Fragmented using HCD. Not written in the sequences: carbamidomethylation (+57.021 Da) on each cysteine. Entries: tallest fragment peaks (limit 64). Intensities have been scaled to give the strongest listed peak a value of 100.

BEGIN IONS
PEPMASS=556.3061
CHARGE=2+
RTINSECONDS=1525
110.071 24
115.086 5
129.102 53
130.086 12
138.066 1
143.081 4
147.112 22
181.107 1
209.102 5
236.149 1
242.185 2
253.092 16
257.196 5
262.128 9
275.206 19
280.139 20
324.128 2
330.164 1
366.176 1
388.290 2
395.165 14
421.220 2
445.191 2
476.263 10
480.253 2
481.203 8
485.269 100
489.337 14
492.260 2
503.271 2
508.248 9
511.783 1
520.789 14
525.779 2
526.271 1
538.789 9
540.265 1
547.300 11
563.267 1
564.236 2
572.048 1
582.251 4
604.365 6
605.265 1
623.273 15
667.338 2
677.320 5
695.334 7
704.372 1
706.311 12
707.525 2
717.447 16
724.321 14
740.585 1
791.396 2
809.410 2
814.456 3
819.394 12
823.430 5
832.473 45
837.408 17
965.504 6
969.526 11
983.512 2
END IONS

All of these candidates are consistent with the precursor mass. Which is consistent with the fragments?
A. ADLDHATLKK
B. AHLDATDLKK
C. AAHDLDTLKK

AAHDLDTLKK (C). Number of matched b and y ions: 9 for A, 10 for B and 18 for C.

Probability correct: 0.99
Identified fragments: 110.07 is immonium H, 115.09 is a2+, 129.10 is y1-H2O+, 130.09 is y1-NH3+, 143.08 is b2+, 147.11 is y1+, 181.11 is int(AH-CO), 209.10 is int(AH), 242.19 is int(LK), 253.09 is int(HD), 257.20 is y2-H2O+, 262.13 is b3-H2O+, 275.21 is y2+, 280.14 is b3+, 324.13 is int(AHD), 330.16 is int(LDT), 366.18 is int(HDL), 388.29 is y3+, 395.17 is b4+, 445.19 is int(DLDT), 476.26 is y8-H2O++, 480.25 is a5+, 481.20 is int(HDLD), 485.27 is y8++, 489.34 is y4+, 508.25 is b5+, 511.78 is y9-H2O++, 520.79 is y9++, 547.30 is precursor-H2O++, 604.37 is y5+, 605.27 is b6-H2O+, 623.27 is b6+, 706.31 is b7-H2O+, 717.45 is y6+, 724.32 is b7+, 809.41 is a8+, 814.46 is y7-H2O+, 819.39 is b8-H2O+, 832.47 is y7+, 837.41 is b8+, 965.50 is b9+, 969.53 is y8+